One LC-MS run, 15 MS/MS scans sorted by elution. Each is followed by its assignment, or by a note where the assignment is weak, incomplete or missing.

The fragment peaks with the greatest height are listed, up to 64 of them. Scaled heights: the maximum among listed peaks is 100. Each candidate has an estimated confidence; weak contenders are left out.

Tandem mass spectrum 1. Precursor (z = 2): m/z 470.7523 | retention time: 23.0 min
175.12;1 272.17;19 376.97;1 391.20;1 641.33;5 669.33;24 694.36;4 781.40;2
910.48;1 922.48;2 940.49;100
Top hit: AASPRGEPR
Conf.: favoured
Fragment annotation:
175.12 y1
272.17 y2
391.20 y7-NH3^2
641.33 a7
669.33 b7
694.36 y6-NH3
781.40 y7-NH3
940.49 p

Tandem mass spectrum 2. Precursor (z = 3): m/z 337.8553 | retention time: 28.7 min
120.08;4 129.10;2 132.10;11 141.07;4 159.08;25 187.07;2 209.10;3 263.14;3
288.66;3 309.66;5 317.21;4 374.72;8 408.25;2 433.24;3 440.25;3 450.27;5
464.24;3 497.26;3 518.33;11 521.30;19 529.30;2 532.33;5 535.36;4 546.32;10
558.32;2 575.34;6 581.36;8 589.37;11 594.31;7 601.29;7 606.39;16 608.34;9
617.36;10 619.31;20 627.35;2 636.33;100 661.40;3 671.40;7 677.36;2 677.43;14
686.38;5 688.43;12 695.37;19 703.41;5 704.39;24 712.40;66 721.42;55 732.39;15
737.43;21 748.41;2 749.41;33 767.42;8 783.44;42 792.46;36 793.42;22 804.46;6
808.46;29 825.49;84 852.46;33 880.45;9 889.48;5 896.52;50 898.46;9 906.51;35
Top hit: DAHRRIML
Conf.: secure
Elemental formula: C42H74N16O11S
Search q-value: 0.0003
Order not fixed by the main ion series: none
Fragment annotation:
132.10 y1
159.08 a2
187.07 b2
209.10 AH internal
263.14 y2
309.66 b5-H2O^2
440.25 y7-NH3^2
450.27 HRR internal
521.30 AHRR internal
532.33 y4
608.34 a5
619.31 b5-NH3
636.33 b5
671.40 y5-NH3
688.43 y5
721.42 a6
732.39 b6-NH3
749.41 b6
808.46 y6-NH3
825.49 y6
852.46 a7
880.45 b7
896.52 y7

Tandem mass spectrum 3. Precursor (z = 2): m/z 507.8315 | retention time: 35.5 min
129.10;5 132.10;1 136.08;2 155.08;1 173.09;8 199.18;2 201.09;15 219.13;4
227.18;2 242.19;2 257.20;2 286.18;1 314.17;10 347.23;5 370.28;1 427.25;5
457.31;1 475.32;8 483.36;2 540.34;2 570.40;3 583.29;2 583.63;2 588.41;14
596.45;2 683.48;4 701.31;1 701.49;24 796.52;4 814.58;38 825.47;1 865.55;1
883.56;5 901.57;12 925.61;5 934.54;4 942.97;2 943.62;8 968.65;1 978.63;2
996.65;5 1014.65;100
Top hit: AEILLKKSL
Conf.: secure
Elemental formula: C47H87N11O13
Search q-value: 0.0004
Order not fixed by the main ion series: none
Fragment annotation:
132.10 y1
173.09 a2
199.18 IL-CO internal
201.09 b2
219.13 y2
227.18 IL internal
242.19 LK internal
257.20 KK internal
286.18 a3
314.17 b3
347.23 y3
370.28 LKK internal
427.25 b4
457.31 y4-H2O
475.32 y4
483.36 LLKK internal
540.34 b5
570.40 y5-H2O
588.41 y5
683.48 y6-H2O
701.49 y6
796.52 b7
814.58 y7
865.55 b8-H2O
883.56 b8
925.61 y8-H2O
943.62 y8
1014.65 p

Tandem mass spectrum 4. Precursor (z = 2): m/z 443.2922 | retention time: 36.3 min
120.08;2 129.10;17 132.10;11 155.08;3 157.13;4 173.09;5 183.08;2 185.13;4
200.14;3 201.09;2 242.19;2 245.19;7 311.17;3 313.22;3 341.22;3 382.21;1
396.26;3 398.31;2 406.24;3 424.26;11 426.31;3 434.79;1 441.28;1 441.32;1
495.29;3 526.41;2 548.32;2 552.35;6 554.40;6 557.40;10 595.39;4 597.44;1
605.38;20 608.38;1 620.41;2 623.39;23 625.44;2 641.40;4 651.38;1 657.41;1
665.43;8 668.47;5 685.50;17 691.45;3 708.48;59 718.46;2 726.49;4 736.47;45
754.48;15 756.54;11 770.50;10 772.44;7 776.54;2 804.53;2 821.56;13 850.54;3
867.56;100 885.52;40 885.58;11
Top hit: EAKIKALL
Conf.: probable
Elemental formula: C41H76N10O11
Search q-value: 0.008
Order not fixed by the main ion series: I4-A6
Fragment annotation:
132.10 y1
173.09 a2
183.08 b2-H2O
201.09 b2
245.19 y2
311.17 b3-H2O
313.22 AKI internal
424.26 b4-H2O
426.31 y4-H2O
441.32 AKIK internal
552.35 b5-H2O
557.40 y5
623.39 b6-H2O
641.40 b6
668.47 y6-NH3
685.50 y6
726.49 a7
736.47 b7-H2O
754.48 b7
756.54 y7
885.58 p

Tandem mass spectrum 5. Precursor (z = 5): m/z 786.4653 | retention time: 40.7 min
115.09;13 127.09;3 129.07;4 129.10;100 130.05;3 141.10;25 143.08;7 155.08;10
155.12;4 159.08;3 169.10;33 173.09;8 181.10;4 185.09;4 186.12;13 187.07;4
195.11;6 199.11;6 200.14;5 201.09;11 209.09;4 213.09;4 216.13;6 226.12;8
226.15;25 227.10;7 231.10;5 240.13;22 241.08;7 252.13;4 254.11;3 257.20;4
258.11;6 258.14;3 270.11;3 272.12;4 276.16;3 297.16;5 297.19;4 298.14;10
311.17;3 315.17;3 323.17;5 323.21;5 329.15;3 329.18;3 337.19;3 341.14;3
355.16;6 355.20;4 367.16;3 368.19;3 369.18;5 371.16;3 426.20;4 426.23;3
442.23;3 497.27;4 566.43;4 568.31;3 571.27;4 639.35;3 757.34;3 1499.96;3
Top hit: no reliable match

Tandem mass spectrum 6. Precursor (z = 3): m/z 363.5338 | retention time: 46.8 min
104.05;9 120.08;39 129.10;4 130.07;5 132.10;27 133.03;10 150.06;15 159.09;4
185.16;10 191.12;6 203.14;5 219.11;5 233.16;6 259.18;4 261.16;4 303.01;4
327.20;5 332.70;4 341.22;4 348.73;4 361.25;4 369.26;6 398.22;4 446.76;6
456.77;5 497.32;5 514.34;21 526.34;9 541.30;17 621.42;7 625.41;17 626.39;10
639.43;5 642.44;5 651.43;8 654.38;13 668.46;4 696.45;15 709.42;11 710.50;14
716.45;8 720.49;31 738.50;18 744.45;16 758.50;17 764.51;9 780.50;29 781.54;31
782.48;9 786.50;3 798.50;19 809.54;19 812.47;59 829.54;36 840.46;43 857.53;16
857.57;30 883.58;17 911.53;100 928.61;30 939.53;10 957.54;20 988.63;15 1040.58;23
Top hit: unassigned
Seems to contain ions of: VLRQKLFAL [z=3] - y1 132.10, y2 203.14, b3 369.26, b4 497.32, b5 625.41, b6 738.50, y8 988.63

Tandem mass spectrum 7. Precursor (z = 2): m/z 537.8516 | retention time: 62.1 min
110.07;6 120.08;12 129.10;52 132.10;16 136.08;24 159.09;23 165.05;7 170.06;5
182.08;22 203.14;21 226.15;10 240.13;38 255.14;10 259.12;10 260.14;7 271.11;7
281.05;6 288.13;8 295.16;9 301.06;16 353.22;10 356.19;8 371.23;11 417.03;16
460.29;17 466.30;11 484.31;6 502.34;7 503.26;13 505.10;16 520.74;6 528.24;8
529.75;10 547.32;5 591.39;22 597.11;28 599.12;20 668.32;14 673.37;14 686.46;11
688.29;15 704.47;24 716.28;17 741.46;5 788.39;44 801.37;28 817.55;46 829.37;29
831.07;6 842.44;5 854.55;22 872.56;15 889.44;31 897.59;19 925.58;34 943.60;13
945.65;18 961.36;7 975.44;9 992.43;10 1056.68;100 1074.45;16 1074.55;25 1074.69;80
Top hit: EKLIKFLAL
Conf.: secure
Elemental formula: C53H91N11O12
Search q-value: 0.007
Order not fixed by the main ion series: K5-L7
Fragment annotation:
120.08 imm F
132.10 y1
203.14 y2
240.13 b2-H2O
353.22 b3-H2O
371.23 b3
460.29 KFLA internal
466.30 b4-H2O
484.31 b4
502.34 LIKF internal
591.39 y5
704.47 y6
741.46 b6-H2O
817.55 y7
854.55 b7-H2O
872.56 b7
925.58 b8-H2O
943.60 b8
945.65 y8
1074.69 p

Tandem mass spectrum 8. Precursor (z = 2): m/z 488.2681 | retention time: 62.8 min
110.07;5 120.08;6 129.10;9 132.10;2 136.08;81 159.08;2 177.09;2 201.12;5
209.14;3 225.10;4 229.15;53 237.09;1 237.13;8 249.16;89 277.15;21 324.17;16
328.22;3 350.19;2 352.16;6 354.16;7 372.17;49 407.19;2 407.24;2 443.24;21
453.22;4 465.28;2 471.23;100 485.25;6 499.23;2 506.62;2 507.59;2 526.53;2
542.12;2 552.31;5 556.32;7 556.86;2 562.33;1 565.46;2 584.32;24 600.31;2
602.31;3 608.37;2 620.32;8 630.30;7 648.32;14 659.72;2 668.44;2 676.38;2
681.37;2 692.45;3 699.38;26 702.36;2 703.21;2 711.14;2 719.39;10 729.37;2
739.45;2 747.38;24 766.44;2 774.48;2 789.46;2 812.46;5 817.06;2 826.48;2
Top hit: YLFSHVPL
Conf.: secure
Elemental formula: C49H70N10O11
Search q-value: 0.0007
Order not fixed by the main ion series: none
Fragment annotation:
110.07 imm H
120.08 imm F
132.10 y1
136.08 imm Y
209.14 HV-CO internal
225.10 SH internal
229.15 y2
237.13 HV internal
249.16 a2
277.15 b2
324.17 SHV internal
328.22 y3
350.19 y6^2
354.16 FSH-H2O internal
372.17 FSH internal
465.28 y4
471.23 FSHV internal
485.25 LFSH internal
552.31 y5
620.32 a5
630.30 b5-H2O
648.32 b5
681.37 y6-H2O
699.38 y6
719.39 a6
729.37 b6-H2O
747.38 b6
812.46 y7

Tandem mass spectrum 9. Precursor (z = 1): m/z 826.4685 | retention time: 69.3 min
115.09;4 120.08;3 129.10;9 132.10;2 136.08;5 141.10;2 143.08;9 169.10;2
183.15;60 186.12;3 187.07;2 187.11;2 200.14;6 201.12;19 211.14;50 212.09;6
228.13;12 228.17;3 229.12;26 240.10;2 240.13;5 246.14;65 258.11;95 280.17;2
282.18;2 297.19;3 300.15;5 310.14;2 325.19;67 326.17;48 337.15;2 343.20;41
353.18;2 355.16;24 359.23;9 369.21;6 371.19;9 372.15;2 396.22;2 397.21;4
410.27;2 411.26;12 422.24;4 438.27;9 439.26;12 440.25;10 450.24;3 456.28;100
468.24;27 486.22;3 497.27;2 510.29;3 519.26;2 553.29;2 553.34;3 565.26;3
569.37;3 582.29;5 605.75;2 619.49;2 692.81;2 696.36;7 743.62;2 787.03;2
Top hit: AADIPINI
Conf.: secure
Elemental formula: C37H63N9O12
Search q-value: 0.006
Order not fixed by the main ion series: none
Fragment annotation:
115.09 a2
132.10 y1
143.08 b2
183.15 IP-CO internal
187.07 AD internal
201.12 DI-CO internal
211.14 IP internal
228.13 y2-H2O
229.12 DI internal
246.14 y2
258.11 b3
300.15 ADI internal
325.19 PIN internal
326.17 DIP internal
343.20 a4
353.18 b4-H2O
359.23 y3
371.19 b4
397.21 ADIP internal
438.27 y4-H2O
439.26 y4-NH3
440.25 a5
450.24 b5-H2O
456.28 y4
468.24 b5
569.37 y5

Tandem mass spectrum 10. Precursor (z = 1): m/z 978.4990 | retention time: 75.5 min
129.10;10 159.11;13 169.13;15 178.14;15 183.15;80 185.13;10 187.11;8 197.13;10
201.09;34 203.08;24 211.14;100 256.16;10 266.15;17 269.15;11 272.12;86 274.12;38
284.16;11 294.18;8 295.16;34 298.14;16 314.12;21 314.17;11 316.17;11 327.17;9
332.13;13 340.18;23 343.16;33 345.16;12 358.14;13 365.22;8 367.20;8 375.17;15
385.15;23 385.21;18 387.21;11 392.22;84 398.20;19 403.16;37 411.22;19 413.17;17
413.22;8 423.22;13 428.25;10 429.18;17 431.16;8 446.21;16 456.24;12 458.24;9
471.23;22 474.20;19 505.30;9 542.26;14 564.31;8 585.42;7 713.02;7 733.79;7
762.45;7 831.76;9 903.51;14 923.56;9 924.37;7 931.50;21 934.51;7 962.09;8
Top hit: AEAMALPLY
Conf.: probable
Elemental formula: C45H71N9O13S
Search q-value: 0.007
Order not fixed by the main ion series: A1-E2, L8-Y9
Fragment annotation:
201.09 b2
272.12 b3
274.12 AMA internal
295.16 y2
314.12 EAM-H2O internal
316.17 MAL internal
332.13 EAM internal
375.17 a4
385.15 b4-H2O
387.21 AMAL internal
392.22 y3
403.16 b4
446.21 a5
474.20 b5
505.30 y4

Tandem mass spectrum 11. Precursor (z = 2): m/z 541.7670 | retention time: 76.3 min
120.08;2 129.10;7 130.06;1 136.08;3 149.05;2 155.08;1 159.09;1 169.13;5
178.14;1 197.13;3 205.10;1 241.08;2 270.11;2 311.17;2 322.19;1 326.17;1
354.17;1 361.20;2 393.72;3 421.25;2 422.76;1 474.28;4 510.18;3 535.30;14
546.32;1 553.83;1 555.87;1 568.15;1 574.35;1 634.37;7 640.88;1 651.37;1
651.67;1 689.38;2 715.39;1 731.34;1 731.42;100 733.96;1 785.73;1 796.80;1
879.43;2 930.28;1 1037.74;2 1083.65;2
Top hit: unidentified

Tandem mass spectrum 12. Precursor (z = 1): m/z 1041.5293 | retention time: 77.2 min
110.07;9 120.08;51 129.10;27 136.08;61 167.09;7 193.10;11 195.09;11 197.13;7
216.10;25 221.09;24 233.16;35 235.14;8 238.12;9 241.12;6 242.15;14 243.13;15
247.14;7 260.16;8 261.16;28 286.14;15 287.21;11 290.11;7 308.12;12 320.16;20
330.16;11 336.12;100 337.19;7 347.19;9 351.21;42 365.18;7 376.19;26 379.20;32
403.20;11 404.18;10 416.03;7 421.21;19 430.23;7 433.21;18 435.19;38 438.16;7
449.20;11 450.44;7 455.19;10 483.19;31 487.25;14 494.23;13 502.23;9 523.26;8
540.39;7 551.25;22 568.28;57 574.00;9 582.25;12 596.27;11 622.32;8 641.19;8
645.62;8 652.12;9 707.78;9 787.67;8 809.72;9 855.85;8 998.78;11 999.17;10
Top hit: FLDGYVSQL
Conf.: probable
Elemental formula: C49H72N10O15
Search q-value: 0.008
Order not fixed by the main ion series: F1-L2, Q8-L9
Fragment annotation:
120.08 imm F
136.08 imm Y
233.16 a2
242.15 y2-H2O
260.16 y2
261.16 b2
286.14 LDG internal
320.16 GYV internal
336.12 DGY internal
347.19 y3
376.19 b3
433.21 b4
435.19 DGYV internal
449.20 LDGY internal
568.28 a5
596.27 b5

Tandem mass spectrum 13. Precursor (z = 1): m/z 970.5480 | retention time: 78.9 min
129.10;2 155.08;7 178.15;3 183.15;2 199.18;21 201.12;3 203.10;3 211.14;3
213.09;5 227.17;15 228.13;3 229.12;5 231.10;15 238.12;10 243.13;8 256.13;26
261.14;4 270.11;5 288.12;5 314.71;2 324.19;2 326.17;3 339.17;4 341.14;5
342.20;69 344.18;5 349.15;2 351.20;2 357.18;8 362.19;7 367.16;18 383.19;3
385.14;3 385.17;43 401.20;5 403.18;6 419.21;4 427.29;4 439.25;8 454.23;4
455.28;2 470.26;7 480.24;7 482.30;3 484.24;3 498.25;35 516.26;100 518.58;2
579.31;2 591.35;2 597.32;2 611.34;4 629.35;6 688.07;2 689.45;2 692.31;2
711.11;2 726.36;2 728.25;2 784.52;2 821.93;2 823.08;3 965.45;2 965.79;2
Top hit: LIDLPGTEL
Conf.: probable
Elemental formula: C44H75N9O15
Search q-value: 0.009
Order not fixed by the main ion series: E8-L9
Fragment annotation:
155.08 PG internal
183.15 LP-CO internal
199.18 a2
201.12 ID-CO internal
203.10 TE-CO internal
211.14 LP internal
213.09 TE-H2O internal
227.17 b2
229.12 ID internal
231.10 TE internal
238.12 PGT-H2O internal
243.13 y2-H2O
256.13 PGT internal
261.14 y2
270.11 GTE-H2O internal
288.12 GTE internal
326.17 DLP internal
342.20 b3
344.18 y3-H2O
362.19 y3
383.19 DLPG internal
385.17 PGTE internal
401.20 y4-H2O
419.21 y4
427.29 a4
439.25 IDLP internal
455.28 b4
498.25 y5-H2O
516.26 y5
591.35 b6-H2O
611.34 y6-H2O
629.35 y6
726.36 y7-H2O

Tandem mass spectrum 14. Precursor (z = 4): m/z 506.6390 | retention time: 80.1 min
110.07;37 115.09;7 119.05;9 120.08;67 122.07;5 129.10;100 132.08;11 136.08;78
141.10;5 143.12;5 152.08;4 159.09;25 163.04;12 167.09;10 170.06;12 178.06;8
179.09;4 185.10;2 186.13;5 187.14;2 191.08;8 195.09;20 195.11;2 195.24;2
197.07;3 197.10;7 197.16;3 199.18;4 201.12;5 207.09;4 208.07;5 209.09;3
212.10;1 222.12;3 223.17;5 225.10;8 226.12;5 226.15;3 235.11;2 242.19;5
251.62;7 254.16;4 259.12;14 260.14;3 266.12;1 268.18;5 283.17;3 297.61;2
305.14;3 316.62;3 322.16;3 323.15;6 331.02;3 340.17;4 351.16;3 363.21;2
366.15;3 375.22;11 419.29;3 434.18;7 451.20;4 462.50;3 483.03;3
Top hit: no reliable match

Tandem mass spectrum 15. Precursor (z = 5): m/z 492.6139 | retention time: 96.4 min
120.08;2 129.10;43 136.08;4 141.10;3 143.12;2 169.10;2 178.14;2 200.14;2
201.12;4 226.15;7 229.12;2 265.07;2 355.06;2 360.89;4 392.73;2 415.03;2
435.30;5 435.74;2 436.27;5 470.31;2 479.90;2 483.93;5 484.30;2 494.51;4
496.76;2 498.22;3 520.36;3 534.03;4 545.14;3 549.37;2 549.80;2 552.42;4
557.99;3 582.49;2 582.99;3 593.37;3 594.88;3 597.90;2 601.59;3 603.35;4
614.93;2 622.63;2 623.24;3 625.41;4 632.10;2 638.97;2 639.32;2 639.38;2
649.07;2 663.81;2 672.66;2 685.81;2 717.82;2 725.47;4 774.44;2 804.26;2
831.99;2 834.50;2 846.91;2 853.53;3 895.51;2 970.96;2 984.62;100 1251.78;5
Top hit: none found

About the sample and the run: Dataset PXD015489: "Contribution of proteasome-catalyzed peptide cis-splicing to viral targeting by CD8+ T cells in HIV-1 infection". Species sampled: Homo sapiens. Cells lysed, HLA-I complexes immunoprecipitated with W6/32, peptides acid-eluted, RP-HPLC fractionated (odd/even pools without beta2-microglobulin), label-free LC-MS/MS on Orbitrap Fusion Lumos with de novo sequencing. Sample details: strain: C8166; material: T cell line cells; treatment: uninfected; extract: HLA class I-bound peptides (W6/32 immunoprecipitation). Digestion: none; peptides measured without protease treatment. Instrument: Orbitrap Fusion Lumos.